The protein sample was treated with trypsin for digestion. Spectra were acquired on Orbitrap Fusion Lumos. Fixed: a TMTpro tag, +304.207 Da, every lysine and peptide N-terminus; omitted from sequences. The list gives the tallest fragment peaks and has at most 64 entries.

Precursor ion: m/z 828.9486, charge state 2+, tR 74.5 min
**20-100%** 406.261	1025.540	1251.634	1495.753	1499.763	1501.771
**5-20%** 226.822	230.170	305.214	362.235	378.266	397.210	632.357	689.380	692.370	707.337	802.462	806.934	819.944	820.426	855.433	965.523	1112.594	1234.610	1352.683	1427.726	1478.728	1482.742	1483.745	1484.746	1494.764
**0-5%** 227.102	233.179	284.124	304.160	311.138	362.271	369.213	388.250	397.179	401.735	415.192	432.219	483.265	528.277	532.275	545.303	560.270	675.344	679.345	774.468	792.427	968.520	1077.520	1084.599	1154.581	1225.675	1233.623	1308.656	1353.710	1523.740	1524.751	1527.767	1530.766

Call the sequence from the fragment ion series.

The neutral mass calculated from the precursor m/z 828.9486 and charge 2+ is 1655.883 Da.

y ladder, starting at 19.018 for water plus a proton, read from the C-terminus:
y2 304.160: +285.142 = possibly E + R, or V + W (order not shown)
y3 432.219: +128.059 = Q
y4 545.303: +113.084 = L/I
y5 692.370: +147.067 = F
y6 855.433: +163.063 = Y
y7 968.520: +113.087 = L/I
y8 1025.540: +57.020 = G
y9 1154.581: +129.041 = E
y10 1251.634: +97.053 = P
MH+ - last y ion: 405.26 = T with the terminal +304.21

The b series is read from the N-terminus and starts from a proton (1.007):
b1 406.261: +405.254 = T with the terminal +304.21
b3 632.357: +226.096 = possibly E + P (order not shown)
b4 689.380: +57.023 = G
b5 802.462: +113.082 = L/I
b6 965.523: +163.061 = Y
b7 1112.594: +147.071 = F
b8 1225.675: +113.081 = L/I
Taking water and the last b ion from MH+ leaves 413.20 = a gap of unknown composition

Together the steps give TPEGLYFLQ{285.142}, with each open stretch written as its mass. Read L as L or I.

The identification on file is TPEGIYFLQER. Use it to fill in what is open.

285.142: ER, 285.144 by calculation
Peptide mass: 1655.884 Da (calculated).

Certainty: very high
Matched peaks:
ion	m/z
y10	1251.63
b1	406.26
y8	1025.54
b5	802.46
a1	378.27
b6	965.52
y6	855.43
b7	1112.59
cleaved tag	305.21
b4	689.38
parent-H2O++	819.94
b3	632.36
y5	692.37
y10-NH3	1234.61
internal PEGIYF	707.34
internal PEGI	397.21
internal PEGIY	560.27
y3	432.22
b8	1225.68
y4	545.30
internal PEG	284.12
y7	968.52
a5	774.47
y9	1154.58
y3-NH3	415.19
a7	1084.60
y5-NH3	675.34
internal YF	311.14
y2	304.16
y10-H2O	1233.62
internal PE	227.10
y4-NH3	528.28